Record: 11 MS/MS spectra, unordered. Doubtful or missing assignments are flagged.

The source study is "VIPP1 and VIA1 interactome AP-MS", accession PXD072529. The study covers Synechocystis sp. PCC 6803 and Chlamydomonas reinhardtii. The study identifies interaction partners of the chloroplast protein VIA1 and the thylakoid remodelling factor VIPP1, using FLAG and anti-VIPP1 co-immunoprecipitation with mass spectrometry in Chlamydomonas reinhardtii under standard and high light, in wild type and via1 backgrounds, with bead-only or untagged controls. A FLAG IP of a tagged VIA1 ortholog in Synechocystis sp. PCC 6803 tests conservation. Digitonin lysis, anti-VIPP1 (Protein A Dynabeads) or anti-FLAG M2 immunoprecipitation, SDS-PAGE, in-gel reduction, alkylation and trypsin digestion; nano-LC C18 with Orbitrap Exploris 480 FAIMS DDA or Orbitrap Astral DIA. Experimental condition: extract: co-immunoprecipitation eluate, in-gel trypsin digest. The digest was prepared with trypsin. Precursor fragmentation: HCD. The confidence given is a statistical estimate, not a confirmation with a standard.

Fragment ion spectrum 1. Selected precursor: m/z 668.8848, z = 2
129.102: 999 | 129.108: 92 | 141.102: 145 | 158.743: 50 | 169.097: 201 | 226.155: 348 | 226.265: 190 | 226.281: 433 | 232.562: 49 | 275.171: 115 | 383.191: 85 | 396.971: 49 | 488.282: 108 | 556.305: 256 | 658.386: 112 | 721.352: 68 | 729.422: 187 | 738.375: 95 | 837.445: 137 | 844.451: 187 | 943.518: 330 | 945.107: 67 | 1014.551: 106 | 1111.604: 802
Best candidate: PKPAVDAGINVQK
Posterior probability: 0.99
Precursor mass error: +3.0 ppm
Order not shown by the fragments: P1-K2, G8-I9, N10-V11, Q12-K13
Identified fragments: 275.171 = y2 | 488.282 = y4 | 658.386 = y6 | 729.422 = y7 | 844.451 = y8 | 943.518 = y9 | 1014.551 = y10 | 1111.604 = y11 | 556.305 = y11²⁺ | 226.155 = b2 | 129.102 = y1-H2O | 141.102 = internal PA-CO | 169.097 = internal PA | 383.191 = internal PAVD

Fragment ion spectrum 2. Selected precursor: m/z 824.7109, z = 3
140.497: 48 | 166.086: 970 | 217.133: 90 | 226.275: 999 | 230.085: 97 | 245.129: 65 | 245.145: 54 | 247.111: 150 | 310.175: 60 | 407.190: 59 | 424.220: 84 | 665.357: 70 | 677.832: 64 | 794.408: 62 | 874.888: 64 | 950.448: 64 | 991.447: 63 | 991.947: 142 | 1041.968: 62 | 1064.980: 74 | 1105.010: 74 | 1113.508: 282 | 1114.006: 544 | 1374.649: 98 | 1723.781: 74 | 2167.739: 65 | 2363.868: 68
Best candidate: VM[Oxidation]PFSTAC[Carbamidomethyl]STPLSNFEAGLNYK with a sodium ion in place of a proton (+21.982 Da) (unlocalised)
Posterior probability: 0.40
Identified fragments: 310.175 = y2 | 424.220 = y3 | 665.357 = y6 | 1374.649 = y12 | 991.447 = y18²⁺ | 1064.980 = y19²⁺ | 1113.508 = y20²⁺ | 247.111 = b2 | 407.190 = y3-NH3 | 991.947 = y18²⁺ iso1 | 1114.006 = y20²⁺ iso1

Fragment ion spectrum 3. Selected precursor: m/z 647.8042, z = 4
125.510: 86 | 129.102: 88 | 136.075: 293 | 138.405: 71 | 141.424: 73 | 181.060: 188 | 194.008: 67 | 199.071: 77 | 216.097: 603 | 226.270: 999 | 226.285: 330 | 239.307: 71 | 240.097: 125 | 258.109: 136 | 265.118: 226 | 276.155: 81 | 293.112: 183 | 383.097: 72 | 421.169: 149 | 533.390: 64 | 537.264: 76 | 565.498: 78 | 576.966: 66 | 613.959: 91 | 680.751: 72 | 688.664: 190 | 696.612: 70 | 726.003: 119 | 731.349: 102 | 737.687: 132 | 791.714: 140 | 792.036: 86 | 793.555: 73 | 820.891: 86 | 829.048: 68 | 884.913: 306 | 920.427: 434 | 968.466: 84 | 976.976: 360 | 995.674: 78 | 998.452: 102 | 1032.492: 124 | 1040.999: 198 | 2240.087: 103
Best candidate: SQYEQLAEQNRKDAEAW[Trp->Kynurenin]FNEK
Posterior probability: 0.35
Identified fragments: 276.155 = y2 | 537.264 = y4 | 998.452 = y8 | 884.913 = y14²⁺ | 920.427 = y15²⁺ | 613.959 = y15³⁺ | 976.976 = y16²⁺ | 1040.999 = y17²⁺ | 791.714 = y19³⁺ | 216.097 = b2 | 129.102 = y1-H2O | 968.466 = y16-NH3²⁺ | 1032.492 = y17-NH3²⁺ | 199.071 = b2-NH3 | 240.097 = internal EQ-H2O | 258.109 = internal EQ | 265.118 = internal YE-CO | 293.112 = internal YE | 421.169 = internal QYE | 136.075 = imm Y

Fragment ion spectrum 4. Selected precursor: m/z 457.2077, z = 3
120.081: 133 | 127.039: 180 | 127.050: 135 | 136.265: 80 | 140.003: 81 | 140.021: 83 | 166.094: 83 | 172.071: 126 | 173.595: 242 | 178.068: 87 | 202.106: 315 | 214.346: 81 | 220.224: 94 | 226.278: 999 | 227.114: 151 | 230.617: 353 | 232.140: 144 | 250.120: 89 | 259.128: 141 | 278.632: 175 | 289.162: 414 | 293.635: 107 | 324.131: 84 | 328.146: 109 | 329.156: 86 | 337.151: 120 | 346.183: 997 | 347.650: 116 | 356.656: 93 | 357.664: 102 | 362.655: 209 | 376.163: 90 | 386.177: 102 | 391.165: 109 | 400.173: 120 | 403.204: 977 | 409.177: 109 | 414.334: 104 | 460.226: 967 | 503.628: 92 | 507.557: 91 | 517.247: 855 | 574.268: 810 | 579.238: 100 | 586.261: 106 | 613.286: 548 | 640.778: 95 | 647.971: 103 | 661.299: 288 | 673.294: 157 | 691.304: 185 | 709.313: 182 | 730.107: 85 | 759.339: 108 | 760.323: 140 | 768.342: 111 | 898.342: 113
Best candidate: RGSSSM[Oxidation]GGGGGGGGGGR at M+3
Posterior probability: 0.75
Identified fragments: 232.140 = y2 | 289.162 = y3 | 346.183 = y4 | 173.595 = y4²⁺ | 403.204 = y5 | 202.106 = y5²⁺ | 460.226 = y6 | 230.617 = y6²⁺ | 517.247 = y7 | 259.128 = y7²⁺ | 574.268 = y8 | 329.156 = y4-NH3 | 386.177 = y5-NH3 | 172.071 = internal GGG

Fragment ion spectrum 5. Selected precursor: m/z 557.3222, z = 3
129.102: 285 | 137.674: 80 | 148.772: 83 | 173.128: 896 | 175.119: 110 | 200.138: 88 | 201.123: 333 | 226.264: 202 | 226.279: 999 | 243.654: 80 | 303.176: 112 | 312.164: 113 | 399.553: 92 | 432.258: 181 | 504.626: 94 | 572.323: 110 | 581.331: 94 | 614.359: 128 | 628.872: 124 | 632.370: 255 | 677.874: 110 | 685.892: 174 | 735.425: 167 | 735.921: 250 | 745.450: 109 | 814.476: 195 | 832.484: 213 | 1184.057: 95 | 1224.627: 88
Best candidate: SLVNLGGS[Dehydrated]KSISISVAR
Posterior probability: 0.45
Could also be: SLVNLGGSKS[Dehydrated]ISISVAR (0.35)
Identified fragments (top candidate): 175.119 = y1 | 432.258 = y4 | 632.370 = y6 | 745.450 = y7 | 832.484 = y8 | 572.323 = y12²⁺ | 628.872 = y13²⁺ | 685.892 = y14²⁺ | 735.425 = y15²⁺ | 201.123 = b2 | 614.359 = y6-H2O | 814.476 = y8-H2O | 173.128 = a2 | 312.164 = internal GGS[Dehydrated]K | 735.921 = y15²⁺ iso1

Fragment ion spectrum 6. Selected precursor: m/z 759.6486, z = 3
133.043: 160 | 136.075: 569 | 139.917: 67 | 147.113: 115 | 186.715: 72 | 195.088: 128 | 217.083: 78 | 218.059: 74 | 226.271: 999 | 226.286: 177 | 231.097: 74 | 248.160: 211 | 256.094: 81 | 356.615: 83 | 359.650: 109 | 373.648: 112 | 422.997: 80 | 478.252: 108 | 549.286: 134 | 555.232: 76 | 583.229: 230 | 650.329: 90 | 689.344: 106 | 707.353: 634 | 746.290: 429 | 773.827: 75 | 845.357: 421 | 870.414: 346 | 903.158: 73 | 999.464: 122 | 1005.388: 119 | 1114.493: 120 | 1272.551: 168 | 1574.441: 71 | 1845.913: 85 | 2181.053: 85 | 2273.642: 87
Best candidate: GHN[Deamidated]C[Carbamidomethyl]IYVC[Carbamidomethyl]GTDEYGTATETK
Posterior probability: 0.95
Precursor mass error: -5.4 ppm
Protein's organism: Chlamydomonas reinhardtii
Order not shown by the fragments: G1-H2, N3-I5, G9-T10, T17-E18
Identified fragments: 147.113 = y1 | 248.160 = y2 | 478.252 = y4 | 549.286 = y5 | 650.329 = y6 | 707.353 = y7 | 870.414 = y8 | 999.464 = y9 | 1114.493 = y10 | 1272.551 = y12 | 195.088 = b2 | 583.229 = b5 | 746.290 = b6 | 373.648 = b6²⁺ | 845.357 = b7 | 1005.388 = b8 | 689.344 = y7-H2O | 555.232 = a5 | 217.083 = internal TD | 218.059 = internal C[Carbamidomethyl]G | 231.097 = internal TE | 133.043 = imm C(cam) | 136.075 = imm Y

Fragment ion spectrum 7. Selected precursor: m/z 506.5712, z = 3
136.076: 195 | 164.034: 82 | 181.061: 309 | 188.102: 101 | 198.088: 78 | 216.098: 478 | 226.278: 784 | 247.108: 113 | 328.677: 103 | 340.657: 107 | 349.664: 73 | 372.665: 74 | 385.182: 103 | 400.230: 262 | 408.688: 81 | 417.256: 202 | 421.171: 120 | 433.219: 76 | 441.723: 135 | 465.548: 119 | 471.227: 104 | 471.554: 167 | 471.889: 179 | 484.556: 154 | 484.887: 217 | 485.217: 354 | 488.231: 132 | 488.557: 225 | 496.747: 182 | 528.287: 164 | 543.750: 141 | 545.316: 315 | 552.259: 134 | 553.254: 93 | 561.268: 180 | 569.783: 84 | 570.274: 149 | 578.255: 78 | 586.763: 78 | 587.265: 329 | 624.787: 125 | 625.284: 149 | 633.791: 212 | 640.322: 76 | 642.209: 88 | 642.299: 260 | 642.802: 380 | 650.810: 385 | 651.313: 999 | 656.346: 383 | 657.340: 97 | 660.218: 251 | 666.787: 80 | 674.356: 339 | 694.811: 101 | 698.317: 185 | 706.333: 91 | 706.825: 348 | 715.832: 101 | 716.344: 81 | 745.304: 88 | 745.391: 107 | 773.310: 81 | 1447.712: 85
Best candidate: SQYEQLAEQNRK, carrying an aluminium ion in place of three protons (+23.958 Da) at an undetermined site
Posterior probability: 0.90
Protein's organism: Homo sapiens
Identified fragments: 417.256 = y3 | 545.316 = y4 | 698.317 = y5 | 349.664 = y5²⁺ | 385.182 = y6²⁺ | 441.723 = y7²⁺ | 570.274 = y9²⁺ | 715.832 = y11²⁺ | 216.098 = b2 | 400.230 = y3-NH3 | 528.287 = y4-NH3 | 340.657 = y5-H2O²⁺ | 496.747 = y8-H2O²⁺ | 561.268 = y9-H2O²⁺ | 642.802 = y10-H2O²⁺ | 706.825 = y11-H2O²⁺ | 198.088 = b2-H2O | 188.102 = a2 | 421.171 = internal QYE | 136.076 = imm Y

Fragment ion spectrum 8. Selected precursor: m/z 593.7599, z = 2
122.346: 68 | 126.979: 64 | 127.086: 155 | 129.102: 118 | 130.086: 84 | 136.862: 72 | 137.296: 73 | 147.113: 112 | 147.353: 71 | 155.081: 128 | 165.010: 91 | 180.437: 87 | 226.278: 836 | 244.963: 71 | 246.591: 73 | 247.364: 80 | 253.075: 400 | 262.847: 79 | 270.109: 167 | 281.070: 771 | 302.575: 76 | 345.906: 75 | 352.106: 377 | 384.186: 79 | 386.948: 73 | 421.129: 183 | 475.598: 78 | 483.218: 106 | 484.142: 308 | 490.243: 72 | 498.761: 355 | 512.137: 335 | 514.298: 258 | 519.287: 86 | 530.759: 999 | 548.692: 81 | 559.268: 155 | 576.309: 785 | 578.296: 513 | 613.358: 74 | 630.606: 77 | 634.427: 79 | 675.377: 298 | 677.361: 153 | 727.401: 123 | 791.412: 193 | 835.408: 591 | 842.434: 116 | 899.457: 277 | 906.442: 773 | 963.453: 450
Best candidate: C[Pyro-carbamidomethyl]HAC[Carbamidomethyl]VGGTSVR
Posterior probability: 0.75
Identified fragments: 519.287 = y5 | 576.309 = y6 | 675.377 = y7 | 835.408 = y8 | 906.442 = y9 | 281.070 = b2 | 352.106 = b3 | 512.137 = b4 | 253.075 = a2 | 484.142 = a4

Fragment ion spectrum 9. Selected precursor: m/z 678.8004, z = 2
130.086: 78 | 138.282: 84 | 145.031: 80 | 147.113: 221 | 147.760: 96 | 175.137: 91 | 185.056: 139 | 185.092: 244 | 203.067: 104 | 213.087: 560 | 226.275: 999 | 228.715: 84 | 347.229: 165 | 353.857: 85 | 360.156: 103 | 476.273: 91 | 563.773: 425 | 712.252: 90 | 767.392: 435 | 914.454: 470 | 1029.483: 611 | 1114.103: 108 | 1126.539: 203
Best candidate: DDPDFTW[Trp->Kynurenin]ETVK
Posterior probability: 0.85
Precursor mass error: -1.4 ppm
Order not shown by the fragments: T6-W7, T9-V10
Identified fragments: 147.113 = y1 | 347.229 = y3 | 476.273 = y4 | 767.392 = y6 | 914.454 = y7 | 1029.483 = y8 | 1126.539 = y9 | 563.773 = y9²⁺ | 130.086 = y1-NH3 | 203.067 = a2 | 185.092 = internal DP-CO | 213.087 = internal DP | 360.156 = internal PDF

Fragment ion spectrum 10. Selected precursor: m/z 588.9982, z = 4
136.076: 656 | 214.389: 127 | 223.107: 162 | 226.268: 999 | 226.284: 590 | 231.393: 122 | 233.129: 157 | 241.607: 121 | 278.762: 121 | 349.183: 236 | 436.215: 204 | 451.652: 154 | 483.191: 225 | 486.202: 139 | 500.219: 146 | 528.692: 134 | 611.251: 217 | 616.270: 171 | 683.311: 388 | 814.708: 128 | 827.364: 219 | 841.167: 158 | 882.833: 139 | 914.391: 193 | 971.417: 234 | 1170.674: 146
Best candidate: HGSGSGQSSSYSPYGSGSGW[Trp->Kynurenin]SSSR
Posterior probability: 0.40
Identified fragments: 349.183 = y3 | 436.215 = y4 | 683.311 = y6 | 827.364 = y8 | 914.391 = y9 | 971.417 = y10 | 616.270 = y12²⁺ | 483.191 = b6 | 611.251 = b7 | 136.076 = imm Y

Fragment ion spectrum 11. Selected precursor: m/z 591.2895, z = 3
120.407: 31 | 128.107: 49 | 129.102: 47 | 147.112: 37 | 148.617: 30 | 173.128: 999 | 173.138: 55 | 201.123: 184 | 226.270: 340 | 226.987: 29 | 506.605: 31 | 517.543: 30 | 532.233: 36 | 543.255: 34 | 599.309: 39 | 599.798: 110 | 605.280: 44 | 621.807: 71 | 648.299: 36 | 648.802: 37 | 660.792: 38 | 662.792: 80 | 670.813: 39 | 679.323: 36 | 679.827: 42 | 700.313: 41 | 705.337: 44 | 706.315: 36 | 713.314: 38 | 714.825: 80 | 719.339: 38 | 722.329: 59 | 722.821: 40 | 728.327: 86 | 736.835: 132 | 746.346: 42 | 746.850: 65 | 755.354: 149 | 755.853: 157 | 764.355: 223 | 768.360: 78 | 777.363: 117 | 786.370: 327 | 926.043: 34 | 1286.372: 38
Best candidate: SIVDDLRPEFNITSK and a calcium ion in place of two protons (+37.947 Da), position not fixed by the fragments
Posterior probability: 0.90
Protein's organism: Chlamydomonas reinhardtii
Identified fragments: 147.112 = y1 | 621.807 = y10²⁺ | 679.323 = y11²⁺ | 736.835 = y12²⁺ | 786.370 = y13²⁺ | 201.123 = b2 | 532.233 = b9²⁺ | 662.792 = b11²⁺ | 719.339 = b12²⁺ | 129.102 = y1-H2O | 670.813 = y11-NH3²⁺ | 728.327 = y12-NH3²⁺ | 777.363 = y13-H2O²⁺ | 173.128 = a2 | 679.827 = y11²⁺ iso1